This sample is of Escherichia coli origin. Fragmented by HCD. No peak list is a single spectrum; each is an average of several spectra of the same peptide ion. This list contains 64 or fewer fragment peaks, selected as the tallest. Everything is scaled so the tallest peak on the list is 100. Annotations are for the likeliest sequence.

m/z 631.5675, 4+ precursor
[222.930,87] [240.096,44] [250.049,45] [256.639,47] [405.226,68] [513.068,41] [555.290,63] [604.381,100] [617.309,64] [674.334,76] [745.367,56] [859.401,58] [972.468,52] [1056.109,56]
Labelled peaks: 674.334 [y6+]; 405.226 [y3+]; 617.309 [y5+]; 859.401 [y8+]; 745.367 [y7+]; 972.468 [y9+]
Leading candidate: ARDFLYAGAEAGVMVLNAGPDVMR
Posterior probability: 0.90
Chemical formula: C110H175N31O33S2
Calculated monoisotopic mass: 2522.2410 Da
Explained intensity: 44%
Cleavages seen: 6 of 23
From protein: Acetylornithine/succinyldiaminopimelate aminotransferase (argD, P18335)
Protein's organism: Escherichia coli